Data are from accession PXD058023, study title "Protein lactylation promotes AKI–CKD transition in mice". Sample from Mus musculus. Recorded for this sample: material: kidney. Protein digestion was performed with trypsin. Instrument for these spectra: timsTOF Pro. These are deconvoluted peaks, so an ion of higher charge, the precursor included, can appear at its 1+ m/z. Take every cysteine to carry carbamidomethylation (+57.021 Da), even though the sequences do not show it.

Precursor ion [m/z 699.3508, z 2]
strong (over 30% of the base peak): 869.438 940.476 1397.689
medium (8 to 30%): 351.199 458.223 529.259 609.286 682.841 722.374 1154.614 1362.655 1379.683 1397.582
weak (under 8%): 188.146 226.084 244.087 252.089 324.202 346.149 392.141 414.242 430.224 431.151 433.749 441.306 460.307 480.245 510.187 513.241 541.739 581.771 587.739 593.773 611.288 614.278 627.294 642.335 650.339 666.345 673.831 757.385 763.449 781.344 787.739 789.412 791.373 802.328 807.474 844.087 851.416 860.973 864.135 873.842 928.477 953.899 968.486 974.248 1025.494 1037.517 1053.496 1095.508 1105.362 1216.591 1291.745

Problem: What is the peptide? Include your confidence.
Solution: {"DQK(hib)AFLEEGFK": "90%"}

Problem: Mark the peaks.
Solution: y3 (351.199); y4 (480.245); y5 (609.286); y6 (722.374); y7 (869.438); y8 (940.476); y9 (1154.614); b3 (458.223); b4 (529.259); b6 (789.412); b2-H2O (226.084); a3 (430.224); precursor (1397.689)

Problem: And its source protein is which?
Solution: Guanylate-binding protein 6 (Gbp6, A0A0G2JDV3), residues 551 to 561; number of other genes with the same peptide: 2.